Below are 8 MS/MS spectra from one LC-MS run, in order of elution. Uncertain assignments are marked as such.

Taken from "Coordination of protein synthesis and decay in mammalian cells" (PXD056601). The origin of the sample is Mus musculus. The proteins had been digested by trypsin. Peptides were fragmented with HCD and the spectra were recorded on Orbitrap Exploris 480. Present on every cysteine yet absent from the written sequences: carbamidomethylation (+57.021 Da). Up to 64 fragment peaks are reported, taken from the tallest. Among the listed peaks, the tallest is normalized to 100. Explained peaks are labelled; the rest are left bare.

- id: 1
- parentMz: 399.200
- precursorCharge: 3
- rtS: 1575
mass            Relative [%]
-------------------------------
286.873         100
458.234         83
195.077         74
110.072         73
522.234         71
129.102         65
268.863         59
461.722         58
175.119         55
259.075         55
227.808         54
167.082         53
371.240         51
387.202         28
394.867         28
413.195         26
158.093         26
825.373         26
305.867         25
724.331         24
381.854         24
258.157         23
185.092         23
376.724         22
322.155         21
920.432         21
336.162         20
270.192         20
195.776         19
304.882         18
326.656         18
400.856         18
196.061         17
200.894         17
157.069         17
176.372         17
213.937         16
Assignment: unidentified

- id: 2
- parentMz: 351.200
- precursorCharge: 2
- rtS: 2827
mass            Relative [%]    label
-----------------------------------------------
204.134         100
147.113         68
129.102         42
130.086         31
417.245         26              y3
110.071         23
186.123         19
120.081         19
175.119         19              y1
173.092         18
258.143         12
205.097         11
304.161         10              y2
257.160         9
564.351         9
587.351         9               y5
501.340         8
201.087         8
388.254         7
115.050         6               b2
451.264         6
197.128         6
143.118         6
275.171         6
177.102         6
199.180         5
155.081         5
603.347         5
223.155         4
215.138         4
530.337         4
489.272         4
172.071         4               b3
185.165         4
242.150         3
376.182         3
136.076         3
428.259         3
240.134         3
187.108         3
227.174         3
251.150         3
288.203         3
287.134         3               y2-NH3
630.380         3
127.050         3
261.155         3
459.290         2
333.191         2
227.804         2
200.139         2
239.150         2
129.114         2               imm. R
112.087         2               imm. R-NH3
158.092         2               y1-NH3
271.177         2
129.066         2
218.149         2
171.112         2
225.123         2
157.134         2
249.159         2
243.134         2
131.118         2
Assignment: GGGLIER
Confidence: 55%
Not ruled out: -

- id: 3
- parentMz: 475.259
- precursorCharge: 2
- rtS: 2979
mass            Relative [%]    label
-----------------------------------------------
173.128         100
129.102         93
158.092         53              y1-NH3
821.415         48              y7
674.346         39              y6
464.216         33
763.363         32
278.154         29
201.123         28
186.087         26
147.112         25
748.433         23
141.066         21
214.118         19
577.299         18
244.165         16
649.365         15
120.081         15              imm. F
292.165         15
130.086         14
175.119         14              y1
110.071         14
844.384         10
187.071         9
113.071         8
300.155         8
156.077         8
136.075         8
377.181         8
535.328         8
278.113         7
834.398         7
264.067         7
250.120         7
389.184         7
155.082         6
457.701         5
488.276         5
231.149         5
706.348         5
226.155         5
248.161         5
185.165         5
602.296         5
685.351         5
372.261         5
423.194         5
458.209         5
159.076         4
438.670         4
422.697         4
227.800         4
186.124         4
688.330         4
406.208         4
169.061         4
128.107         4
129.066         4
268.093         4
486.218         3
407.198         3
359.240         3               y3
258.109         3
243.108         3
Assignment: KFGEEIAR
Confidence: 90%
Not ruled out: -
Matched intensity: 19%
Order taken from the database: G3-E5, I6-A7
Probable co-eluting peptide: NAGEIGEMK (2+, m/z 474.73): y1 147.11, b2 186.09, b3 243.11, y2 278.15, y3 407.20, y4 464.22, y5 577.30, y6 706.35, y7 763.36, y8 834.40

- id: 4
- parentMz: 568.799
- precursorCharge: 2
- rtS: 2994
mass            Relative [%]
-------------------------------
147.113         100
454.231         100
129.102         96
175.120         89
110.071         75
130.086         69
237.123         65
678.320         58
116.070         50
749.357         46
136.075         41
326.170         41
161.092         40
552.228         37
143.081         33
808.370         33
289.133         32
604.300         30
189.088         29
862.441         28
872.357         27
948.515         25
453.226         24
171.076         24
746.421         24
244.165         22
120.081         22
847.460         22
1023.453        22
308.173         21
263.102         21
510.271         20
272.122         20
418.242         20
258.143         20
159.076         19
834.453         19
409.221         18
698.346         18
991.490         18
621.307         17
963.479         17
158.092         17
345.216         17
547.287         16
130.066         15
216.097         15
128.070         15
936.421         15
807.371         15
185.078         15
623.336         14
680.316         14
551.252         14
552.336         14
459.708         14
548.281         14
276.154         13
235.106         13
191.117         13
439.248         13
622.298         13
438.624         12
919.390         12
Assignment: no peptide assigned

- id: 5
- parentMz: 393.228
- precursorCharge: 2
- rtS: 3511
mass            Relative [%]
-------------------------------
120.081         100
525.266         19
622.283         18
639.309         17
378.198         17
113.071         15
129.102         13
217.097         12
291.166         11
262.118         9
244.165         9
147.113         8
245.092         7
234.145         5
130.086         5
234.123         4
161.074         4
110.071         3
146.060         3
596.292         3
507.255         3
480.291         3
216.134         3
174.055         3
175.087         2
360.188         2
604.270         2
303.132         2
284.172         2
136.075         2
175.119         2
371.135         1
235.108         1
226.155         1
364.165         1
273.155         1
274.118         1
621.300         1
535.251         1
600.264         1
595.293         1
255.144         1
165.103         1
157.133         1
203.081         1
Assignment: no peptide assigned

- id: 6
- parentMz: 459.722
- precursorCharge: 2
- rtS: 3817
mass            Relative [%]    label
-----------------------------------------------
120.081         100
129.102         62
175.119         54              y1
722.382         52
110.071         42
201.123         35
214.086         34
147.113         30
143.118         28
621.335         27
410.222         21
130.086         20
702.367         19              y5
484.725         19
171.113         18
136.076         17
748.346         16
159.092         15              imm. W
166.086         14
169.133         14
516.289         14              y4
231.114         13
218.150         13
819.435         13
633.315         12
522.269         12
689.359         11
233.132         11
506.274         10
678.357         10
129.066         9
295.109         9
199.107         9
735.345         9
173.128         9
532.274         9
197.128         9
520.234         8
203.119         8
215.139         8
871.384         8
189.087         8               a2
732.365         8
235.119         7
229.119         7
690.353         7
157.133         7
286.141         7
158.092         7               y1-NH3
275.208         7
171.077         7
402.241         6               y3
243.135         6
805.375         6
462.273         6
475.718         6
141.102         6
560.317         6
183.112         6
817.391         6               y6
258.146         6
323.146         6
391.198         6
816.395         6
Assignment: TDWNNIR
Confidence: 90%
Not ruled out: -
Matched intensity: 13%
Order taken from the database: N5-I6

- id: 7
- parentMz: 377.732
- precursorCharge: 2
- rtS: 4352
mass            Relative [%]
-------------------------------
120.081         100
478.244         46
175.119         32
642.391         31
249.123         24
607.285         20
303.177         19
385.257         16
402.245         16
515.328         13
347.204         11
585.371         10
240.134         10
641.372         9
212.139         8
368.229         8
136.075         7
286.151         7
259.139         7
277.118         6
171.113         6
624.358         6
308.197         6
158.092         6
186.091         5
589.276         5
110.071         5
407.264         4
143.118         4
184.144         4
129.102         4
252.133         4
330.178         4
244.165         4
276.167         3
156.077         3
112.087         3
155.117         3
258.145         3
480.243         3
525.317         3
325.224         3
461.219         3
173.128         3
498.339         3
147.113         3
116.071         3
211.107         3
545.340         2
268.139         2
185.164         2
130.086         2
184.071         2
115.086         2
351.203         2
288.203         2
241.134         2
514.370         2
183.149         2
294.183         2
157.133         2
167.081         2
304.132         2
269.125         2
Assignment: not identified

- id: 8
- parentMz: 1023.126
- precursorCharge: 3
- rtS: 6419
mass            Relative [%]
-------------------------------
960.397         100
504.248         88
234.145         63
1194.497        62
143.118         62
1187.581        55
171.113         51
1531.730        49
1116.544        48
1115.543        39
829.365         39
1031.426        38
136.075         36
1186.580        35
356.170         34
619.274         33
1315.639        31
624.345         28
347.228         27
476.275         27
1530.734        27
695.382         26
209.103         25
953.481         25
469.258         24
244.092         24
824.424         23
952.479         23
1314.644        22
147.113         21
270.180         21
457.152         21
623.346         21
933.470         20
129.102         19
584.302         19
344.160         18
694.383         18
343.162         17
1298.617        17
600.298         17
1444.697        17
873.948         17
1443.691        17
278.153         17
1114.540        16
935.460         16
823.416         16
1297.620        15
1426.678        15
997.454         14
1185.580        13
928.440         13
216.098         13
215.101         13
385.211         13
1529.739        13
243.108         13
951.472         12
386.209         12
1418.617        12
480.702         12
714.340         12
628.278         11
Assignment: no reliable match